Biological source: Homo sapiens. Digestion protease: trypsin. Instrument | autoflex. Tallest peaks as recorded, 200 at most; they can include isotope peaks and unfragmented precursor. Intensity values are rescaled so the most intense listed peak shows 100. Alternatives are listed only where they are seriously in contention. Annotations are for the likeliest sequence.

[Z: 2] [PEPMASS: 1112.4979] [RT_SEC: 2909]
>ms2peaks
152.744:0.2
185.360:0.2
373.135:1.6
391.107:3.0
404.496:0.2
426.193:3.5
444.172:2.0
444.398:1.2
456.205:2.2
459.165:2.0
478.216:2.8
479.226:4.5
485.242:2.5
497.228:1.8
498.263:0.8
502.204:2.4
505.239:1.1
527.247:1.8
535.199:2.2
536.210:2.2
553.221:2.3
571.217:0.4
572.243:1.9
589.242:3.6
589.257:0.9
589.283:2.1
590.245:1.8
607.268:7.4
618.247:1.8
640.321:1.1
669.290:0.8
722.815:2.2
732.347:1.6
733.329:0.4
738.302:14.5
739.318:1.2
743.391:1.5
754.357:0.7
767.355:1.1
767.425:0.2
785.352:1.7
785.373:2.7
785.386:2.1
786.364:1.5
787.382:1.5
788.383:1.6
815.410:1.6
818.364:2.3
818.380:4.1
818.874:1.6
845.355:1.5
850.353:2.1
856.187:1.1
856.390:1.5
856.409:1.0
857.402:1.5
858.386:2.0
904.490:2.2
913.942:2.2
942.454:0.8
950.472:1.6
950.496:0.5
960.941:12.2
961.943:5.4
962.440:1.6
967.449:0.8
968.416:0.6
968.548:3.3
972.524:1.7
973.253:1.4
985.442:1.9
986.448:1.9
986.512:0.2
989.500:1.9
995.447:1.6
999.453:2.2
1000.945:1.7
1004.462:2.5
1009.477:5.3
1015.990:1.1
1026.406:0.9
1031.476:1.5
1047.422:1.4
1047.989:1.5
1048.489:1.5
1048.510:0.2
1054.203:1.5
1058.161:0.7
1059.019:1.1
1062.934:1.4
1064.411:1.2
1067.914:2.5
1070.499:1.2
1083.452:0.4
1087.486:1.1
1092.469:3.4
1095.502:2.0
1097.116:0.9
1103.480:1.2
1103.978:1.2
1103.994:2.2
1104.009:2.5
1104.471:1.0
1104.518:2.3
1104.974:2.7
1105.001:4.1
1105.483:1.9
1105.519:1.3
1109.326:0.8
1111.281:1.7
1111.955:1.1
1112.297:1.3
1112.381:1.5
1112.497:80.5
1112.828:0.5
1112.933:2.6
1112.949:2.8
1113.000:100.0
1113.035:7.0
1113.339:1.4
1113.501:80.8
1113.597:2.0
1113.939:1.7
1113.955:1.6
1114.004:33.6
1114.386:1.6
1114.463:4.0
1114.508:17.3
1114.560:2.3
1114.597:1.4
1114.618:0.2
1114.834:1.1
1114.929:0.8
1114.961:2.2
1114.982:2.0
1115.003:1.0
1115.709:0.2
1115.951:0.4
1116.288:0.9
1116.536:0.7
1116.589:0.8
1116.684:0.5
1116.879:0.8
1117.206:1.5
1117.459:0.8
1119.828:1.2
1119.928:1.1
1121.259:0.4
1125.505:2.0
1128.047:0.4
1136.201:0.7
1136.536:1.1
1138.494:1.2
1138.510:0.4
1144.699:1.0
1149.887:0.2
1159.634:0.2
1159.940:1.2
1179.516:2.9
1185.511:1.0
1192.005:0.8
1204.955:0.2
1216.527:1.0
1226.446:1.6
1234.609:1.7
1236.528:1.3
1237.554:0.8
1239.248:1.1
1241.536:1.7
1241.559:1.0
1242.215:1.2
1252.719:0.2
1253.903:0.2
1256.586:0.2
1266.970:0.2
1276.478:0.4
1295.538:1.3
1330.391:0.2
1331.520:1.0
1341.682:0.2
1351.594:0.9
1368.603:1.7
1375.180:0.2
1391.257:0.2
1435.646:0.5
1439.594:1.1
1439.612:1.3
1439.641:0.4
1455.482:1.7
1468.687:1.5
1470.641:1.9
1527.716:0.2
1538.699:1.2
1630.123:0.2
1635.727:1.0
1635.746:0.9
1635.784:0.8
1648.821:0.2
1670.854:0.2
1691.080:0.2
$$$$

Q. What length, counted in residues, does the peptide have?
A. Number of residues: 21.

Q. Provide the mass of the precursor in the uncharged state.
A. Using (m/z − 1.00728) × 2, the mass is 2222.981 Da.

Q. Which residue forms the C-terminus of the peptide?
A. Arginine (R)

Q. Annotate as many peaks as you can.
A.
- 478.216: y4
- 502.204: b5
- 589.242: b6
- 589.257: y5-H2O
- 590.245: b6 iso1
- 607.268: y5
- 738.302: y6
- 767.355: b8-H2O
- 785.373: b8
- 818.380: y15++
- 856.390: b9
- 960.941: y18++
- 967.449: b10-H2O
- 985.442: b10
- 986.448: b10 iso1
- 995.447: y19-H2O++
- 1004.462: y19++
- 1009.477: y9
- 1047.989: y20++
- 1048.489: y20++ iso1
- 1103.480: parent-H2O++
- 1103.978: parent-H2O++ iso1
- 1103.994: parent-NH3++
- 1104.471: parent-H2O++ iso2
- 1112.497: parent++
- 1138.494: y10
- 1368.603: y12
- 1439.612: y13
- 1468.687: b15-H2O
- 1538.699: y14
- 1635.746: y15

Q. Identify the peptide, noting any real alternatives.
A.
#1 ESSPTSPVAETEGTIMEESSR (near certain)

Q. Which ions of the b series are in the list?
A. b5, b6, b8, b9 and b10.

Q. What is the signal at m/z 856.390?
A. For m/z 856.390, the assignment is b9: the first 9 residues (ESSPTSPVA), charge 1+.